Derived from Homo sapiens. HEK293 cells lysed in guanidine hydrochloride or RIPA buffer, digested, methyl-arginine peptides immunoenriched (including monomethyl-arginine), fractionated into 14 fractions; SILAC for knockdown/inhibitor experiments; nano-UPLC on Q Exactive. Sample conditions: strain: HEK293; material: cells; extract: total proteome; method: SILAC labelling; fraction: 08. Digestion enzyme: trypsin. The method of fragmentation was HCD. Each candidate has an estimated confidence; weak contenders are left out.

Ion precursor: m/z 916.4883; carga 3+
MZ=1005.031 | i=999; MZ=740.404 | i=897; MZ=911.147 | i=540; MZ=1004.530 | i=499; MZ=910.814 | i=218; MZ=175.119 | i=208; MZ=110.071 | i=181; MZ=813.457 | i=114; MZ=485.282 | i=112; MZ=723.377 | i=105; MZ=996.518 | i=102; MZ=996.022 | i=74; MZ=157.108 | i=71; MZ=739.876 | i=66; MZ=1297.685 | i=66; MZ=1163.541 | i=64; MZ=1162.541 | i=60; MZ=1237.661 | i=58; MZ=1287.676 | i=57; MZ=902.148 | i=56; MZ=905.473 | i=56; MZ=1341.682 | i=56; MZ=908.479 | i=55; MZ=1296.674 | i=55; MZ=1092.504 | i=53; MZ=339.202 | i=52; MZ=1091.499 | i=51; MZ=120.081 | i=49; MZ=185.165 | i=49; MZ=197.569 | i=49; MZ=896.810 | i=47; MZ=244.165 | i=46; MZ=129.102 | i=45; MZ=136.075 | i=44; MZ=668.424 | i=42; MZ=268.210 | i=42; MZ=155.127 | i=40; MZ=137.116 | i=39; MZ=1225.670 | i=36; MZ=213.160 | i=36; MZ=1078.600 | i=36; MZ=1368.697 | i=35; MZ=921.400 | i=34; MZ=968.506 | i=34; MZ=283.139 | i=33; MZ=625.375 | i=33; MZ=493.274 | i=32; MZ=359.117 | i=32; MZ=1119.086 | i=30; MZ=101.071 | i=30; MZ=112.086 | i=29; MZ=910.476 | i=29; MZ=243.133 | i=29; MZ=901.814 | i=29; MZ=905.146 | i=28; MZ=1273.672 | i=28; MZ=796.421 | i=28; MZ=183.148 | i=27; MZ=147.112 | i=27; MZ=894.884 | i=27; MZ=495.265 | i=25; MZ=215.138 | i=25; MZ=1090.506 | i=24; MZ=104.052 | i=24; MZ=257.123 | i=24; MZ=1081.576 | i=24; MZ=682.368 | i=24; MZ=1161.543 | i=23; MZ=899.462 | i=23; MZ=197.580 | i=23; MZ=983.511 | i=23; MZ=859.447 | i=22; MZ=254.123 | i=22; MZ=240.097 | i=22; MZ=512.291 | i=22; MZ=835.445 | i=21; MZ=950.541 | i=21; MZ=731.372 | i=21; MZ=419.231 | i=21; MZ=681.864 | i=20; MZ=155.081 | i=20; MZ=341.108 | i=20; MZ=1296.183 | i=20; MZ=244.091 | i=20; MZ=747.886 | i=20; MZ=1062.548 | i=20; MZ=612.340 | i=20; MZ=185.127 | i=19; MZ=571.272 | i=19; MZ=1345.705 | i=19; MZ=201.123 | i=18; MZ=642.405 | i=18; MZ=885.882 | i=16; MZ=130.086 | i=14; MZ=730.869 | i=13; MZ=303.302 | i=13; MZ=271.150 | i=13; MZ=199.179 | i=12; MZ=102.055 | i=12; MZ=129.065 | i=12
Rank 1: RNAAVIDPLQFHMGVERPGVTNVAR (99%)
PTMs: none
Calculated mass: 2746.4449 Da
Precursor error: -0.7 ppm
Peak assignments: 101.07 = immonium Q; 102.06 = immonium E; 104.05 = immonium M; 110.07 = immonium H; 112.09 = immonium R-NH3; 120.08 = immonium F; 155.08 = PG internal; 157.11 = y1-H2O; 175.12 = y1; 185.17 = VI-CO internal; 201.12 = VT internal; 213.16 = VI internal; 254.12 = b2-NH3; 257.12 = NAA internal; 271.15 = b2; 339.20 = PLQ internal; 419.23 = b8^2; 485.28 = y9^2; 495.27 = b5-NH3; 512.29 = b5; 625.38 = b6; 681.86 = b12^2; 682.37 = b12^2 M+1; 723.38 = b7-NH3; 740.40 = b7; 796.42 = y8-NH3; 813.46 = y8; 899.46 = y16^2; 910.48 = p-H2O^3; 910.81 = p-NH3^3; 911.15 = p-NH3^3 M+1; 950.54 = b9; 996.02 = y18-NH3^2; 996.52 = y18-NH3^2 M+1; 1004.53 = y18^2; 1005.03 = y18^2 M+1; 1078.60 = b10; 1081.58 = y10-NH3; 1225.67 = b11; 1237.66 = y12-NH3; 1287.68 = y24-NH3^2; 1296.18 = y24^2; 1296.67 = y24^2 M+1; 1345.71 = b12-NH3; 1368.70 = y13-NH3